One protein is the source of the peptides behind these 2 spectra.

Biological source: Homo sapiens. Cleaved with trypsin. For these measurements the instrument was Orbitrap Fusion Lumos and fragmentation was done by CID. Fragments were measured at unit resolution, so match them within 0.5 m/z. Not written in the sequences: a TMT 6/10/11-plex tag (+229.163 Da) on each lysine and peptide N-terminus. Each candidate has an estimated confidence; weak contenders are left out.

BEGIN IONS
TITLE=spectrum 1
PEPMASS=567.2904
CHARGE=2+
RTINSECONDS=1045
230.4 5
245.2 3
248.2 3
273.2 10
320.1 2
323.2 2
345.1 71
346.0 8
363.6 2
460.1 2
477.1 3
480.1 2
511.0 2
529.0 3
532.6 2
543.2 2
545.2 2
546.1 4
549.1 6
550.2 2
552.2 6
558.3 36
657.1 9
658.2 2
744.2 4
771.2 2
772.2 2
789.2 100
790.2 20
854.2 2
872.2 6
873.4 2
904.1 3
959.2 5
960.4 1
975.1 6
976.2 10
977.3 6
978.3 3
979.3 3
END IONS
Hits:
  DPSQSQSR	0.99
Assigned peaks:
b(1)	345.1
y(4)	477.1
b(3)	529.0
p-H2O++	558.3
b(4)	657.1
b(4) iso1	658.2
b(5)	744.2
y(7)-H2O	771.2
y(7)	789.2
y(7) iso1	790.2
b(6)-H2O	854.2
b(6)	872.2
b(6) iso1	873.4
b(7)	959.2
b(7) iso1	960.4

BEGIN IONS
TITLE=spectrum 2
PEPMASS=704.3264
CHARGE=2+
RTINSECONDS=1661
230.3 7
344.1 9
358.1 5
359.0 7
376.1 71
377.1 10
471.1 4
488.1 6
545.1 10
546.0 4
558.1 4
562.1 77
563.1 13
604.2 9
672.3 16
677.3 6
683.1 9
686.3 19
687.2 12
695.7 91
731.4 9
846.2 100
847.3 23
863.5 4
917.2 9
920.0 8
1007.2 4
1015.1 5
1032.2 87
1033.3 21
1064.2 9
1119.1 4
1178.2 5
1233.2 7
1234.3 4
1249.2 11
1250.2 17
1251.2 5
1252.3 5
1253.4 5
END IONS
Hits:
  NGSGWDADSNR	0.99
Assigned peaks:
b(1)	344.1
y(3)-H2O	358.1
y(3)-NH3	359.0
y(3)	376.1
y(3) iso1	377.1
b(3)-NH3	471.1
b(3)	488.1
b(4)	545.1
b(4) iso1	546.0
y(5)	562.1
y(5) iso1	563.1
y(6)	677.3
b(6)	846.2
b(6) iso1	847.3
b(7)	917.2
y(8)	920.0
y(9)	1007.2
b(8)-NH3	1015.1
b(8)	1032.2
b(8) iso1	1033.3
y(10)	1064.2
b(10)	1233.2
b(10) iso1	1234.3

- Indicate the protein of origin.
  Trinucleotide repeat-containing gene 6C protein (TNRC6C, Q9HCJ0).